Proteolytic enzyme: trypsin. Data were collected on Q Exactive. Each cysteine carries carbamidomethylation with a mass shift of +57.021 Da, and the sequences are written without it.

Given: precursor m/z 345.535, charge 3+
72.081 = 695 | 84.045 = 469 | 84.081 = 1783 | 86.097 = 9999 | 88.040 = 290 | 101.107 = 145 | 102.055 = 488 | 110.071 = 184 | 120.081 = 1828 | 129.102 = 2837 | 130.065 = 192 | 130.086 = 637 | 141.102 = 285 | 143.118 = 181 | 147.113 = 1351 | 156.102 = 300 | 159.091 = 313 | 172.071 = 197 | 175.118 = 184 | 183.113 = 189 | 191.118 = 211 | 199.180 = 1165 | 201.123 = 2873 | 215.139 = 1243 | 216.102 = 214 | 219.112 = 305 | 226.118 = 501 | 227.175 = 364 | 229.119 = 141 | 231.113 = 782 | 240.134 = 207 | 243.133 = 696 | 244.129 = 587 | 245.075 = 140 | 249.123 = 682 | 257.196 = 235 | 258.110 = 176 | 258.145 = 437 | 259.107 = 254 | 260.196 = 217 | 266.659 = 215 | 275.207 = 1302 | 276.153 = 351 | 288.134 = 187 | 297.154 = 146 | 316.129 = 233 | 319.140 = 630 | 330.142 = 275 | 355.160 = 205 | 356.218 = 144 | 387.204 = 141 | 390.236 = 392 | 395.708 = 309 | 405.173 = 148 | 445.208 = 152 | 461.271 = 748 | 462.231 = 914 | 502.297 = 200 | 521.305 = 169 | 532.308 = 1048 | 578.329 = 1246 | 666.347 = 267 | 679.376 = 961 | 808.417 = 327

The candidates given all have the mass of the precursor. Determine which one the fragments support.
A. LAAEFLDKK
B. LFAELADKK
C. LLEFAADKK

C - LLEFAADKK. The matched b and y ions number 3 for A, 4 for B and 10 for C.

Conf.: 99%
Matched peaks:
86.097 Imm-L/I
129.102 y1-H2O
120.081 Imm-F
84.081 Imm-K-NH3
147.113 y1
275.207 y2
215.139 internal-LE-CO
199.180 a2
532.308 y5
679.376 y6
461.271 y4
243.133 internal-LE
130.086 y1-NH3
244.129 internal-DK
102.055 Imm-E
84.045 Imm-E-H2O
258.145 y5-NH3(2+)
390.236 y3
227.175 b2
808.417 y7
395.708 y7-H2O(2+)
219.112 internal-FA
88.040 Imm-D
257.196 y2-H2O
266.659 y5(2+)
191.118 internal-FA-CO
258.110 internal-AAD
405.173 internal-FAAD
101.107 Imm-K
356.218 b3